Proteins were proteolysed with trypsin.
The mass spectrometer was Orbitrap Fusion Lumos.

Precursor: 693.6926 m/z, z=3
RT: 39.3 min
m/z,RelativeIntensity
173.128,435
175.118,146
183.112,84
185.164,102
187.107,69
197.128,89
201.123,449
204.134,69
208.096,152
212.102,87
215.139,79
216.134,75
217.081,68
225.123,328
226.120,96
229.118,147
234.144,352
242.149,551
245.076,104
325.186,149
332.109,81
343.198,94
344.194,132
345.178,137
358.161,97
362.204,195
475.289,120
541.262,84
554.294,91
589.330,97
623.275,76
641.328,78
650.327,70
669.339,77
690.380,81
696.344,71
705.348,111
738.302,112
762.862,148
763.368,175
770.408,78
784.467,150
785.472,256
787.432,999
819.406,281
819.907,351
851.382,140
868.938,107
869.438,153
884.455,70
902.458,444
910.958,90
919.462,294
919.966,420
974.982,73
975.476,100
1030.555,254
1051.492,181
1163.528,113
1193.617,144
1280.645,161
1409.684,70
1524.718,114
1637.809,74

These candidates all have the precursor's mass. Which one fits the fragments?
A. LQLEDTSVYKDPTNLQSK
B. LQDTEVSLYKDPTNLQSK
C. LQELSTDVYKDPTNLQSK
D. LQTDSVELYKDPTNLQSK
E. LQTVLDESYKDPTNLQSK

Final answer: E, LQTVLDESYKDPTNLQSK. Ion types: b and y; matched: 11 for A, 11 for B, 11 for C, 13 for D and 20 for E.

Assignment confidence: 99%
Labelled peaks:
m/z 234.144: y2
m/z 362.204: y3
m/z 475.289: y4
m/z 589.330: y5
m/z 690.380: y6
m/z 787.432: y7
m/z 902.458: y8
m/z 1030.555: y9
m/z 1193.617: y10
m/z 1280.645: y11
m/z 1409.684: y12
m/z 705.348: y12^2+
m/z 1524.718: y13
m/z 762.862: y13^2+
m/z 1637.809: y14
m/z 819.406: y14^2+
m/z 868.938: y15^2+
m/z 919.462: y16^2+
m/z 242.149: b2
m/z 343.198: b3
m/z 216.134: y2-H2O
m/z 344.194: y3-H2O
m/z 345.178: y3-NH3
m/z 770.408: y7-NH3
m/z 884.455: y8-H2O
m/z 696.344: y12-H2O^2+
m/z 910.958: y16-NH3^2+
m/z 974.982: y17-NH3^2+
m/z 225.123: b2-NH3
m/z 325.186: b3-H2O
m/z 173.128: int. TV-CO
m/z 183.112: int. TV-H2O
m/z 201.123: int. TV
m/z 217.081: int. ES
m/z 229.118: int. LD
m/z 245.076: int. DE
m/z 332.109: int. DES
m/z 358.161: int. LDE
m/z 554.294: int. PTNLQ
m/z 641.328: int. PTNLQS
m/z 763.368: y13^2+ 13C
m/z 819.907: y14^2+ 13C
m/z 869.438: y15^2+ 13C
m/z 919.966: y16^2+ 13C
m/z 975.476: y17-NH3^2+ 13C